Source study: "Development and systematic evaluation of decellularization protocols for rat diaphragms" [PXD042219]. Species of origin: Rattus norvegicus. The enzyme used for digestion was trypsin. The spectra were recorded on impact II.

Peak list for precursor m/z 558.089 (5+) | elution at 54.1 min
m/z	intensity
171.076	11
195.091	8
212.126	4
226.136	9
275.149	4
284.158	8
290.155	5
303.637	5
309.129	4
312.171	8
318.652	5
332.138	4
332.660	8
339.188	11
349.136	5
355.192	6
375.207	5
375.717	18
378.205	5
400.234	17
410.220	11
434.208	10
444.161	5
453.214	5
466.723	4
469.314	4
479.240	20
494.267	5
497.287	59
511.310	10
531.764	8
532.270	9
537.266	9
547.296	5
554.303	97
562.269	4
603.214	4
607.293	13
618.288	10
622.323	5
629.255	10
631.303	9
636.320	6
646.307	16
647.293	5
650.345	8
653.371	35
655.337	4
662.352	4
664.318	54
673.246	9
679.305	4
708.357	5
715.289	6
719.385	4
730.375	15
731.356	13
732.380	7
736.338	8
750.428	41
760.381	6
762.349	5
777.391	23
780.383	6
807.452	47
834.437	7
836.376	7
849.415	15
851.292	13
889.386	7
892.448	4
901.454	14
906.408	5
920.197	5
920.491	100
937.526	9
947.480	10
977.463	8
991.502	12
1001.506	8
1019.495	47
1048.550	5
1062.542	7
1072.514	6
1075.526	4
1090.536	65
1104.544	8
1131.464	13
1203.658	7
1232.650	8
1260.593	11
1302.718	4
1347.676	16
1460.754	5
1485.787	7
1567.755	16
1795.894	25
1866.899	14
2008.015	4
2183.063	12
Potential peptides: {"GHNGLQGLP(ox)GLAGLHGDQGAP(ox)GPVGPAGPR": "70%"}
Labelled peaks: P(ox)G internal = 171.076; b2 = 195.091; b3 = 309.129; y3-NH3 = 312.171; b7²⁺ = 332.660; y8²⁺ = 375.717; y4 = 400.234; b5 = 479.240; y5 = 497.287; y6 = 554.303; b6 = 607.293; a7 = 636.320; b7-H2O = 646.307; b7-NH3 = 647.293; y7 = 653.371; b7 = 664.318; y8 = 750.428; b8-NH3 = 760.381; b8 = 777.391; y9 = 807.452; y10 = 920.491; b10 = 947.480; y12 = 1048.550; b19 = 1795.894; b20 = 1866.899